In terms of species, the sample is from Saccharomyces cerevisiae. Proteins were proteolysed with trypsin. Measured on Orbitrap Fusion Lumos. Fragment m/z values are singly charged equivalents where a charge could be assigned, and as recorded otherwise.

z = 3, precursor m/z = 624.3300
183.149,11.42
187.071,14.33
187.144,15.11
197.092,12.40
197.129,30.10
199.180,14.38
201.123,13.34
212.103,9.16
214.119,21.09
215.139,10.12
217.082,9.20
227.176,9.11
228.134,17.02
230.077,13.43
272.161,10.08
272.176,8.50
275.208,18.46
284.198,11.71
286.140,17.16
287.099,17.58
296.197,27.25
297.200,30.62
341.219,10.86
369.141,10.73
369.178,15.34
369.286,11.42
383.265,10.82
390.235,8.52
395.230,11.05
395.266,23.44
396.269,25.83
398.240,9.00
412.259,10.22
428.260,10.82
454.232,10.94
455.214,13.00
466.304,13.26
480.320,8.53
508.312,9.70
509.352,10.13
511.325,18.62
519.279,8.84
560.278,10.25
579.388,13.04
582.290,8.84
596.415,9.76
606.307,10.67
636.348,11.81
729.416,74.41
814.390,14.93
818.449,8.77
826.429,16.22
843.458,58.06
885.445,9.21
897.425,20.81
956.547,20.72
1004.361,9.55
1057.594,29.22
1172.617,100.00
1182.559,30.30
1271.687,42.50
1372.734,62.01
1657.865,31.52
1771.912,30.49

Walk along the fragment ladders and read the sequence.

The precursor is at m/z 624.3300, its charge is 3+, and its neutral mass is 1869.968 Da.

y-ion series, C-terminus onward, starting at 19.018 (water plus a proton):
y2 275.208: +256.190 = tentatively K + K
y3 390.235: +115.027 = D
y4 519.279: +129.044 = E
y6 729.416: +210.137 = a gap that fits L/I + P (order open)
y7 843.458: +114.042 = N
y8 956.547: +113.089 = L/I
y9 1057.594: +101.047 = T
y10 1172.617: +115.023 = D
y11 1271.687: +99.070 = V
y12 1372.734: +101.047 = T
y? 1657.865: +285.131 = a gap that fits E + R, or V + W (order open)
y? 1771.912: +114.047 = N
Last y ion to whole peptide (MH+): 99.06 = V

From the N-terminus, the b series, with one proton (1.007) as its origin:
b2 214.119: +213.112 = a gap that fits G + R, or N + V (order open)
b? 814.390: +600.271 = a gap that this step does not resolve

Together the steps give VN{285.131}TVDTLN{210.137}ED{256.190}, with each open stretch written as its mass. L is written for L/I.

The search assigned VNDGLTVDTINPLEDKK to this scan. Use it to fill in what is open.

DGL accounts for the 285.131 gap (calc. 285.132).
PL accounts for the 210.137 gap (calc. 210.137).
KK accounts for the 256.190 gap (calc. 256.190).
Peptide mass: 1869.968 Da (calculated).

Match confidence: 99%
Matched peaks: 187.14 int. LT-CO; 197.09 b2-NH3; 197.13 int. LT-H2O; 201.12 int. TV; 212.10 int. NP; 214.12 b2; 215.14 int. LT; 217.08 int. DT; 228.13 int. IN; 230.08 int. ND; 272.16 int. GLT; 275.21 y2; 286.14 int. DGL; 287.10 int. NDG; 369.14 b4-NH3; 390.24 y3; 454.23 int. NPLE; 455.21 int. PLED; 519.28 y4; 582.29 b6-H2O; 636.35 y11²⁺; 729.42 y6; 814.39 b8; 826.43 y7-NH3; 843.46 y7; 897.43 b9-H2O; 956.55 y8; 1057.59 y9; 1172.62 y10; 1271.69 y11; 1372.73 y12; 1657.87 y15; 1771.91 y16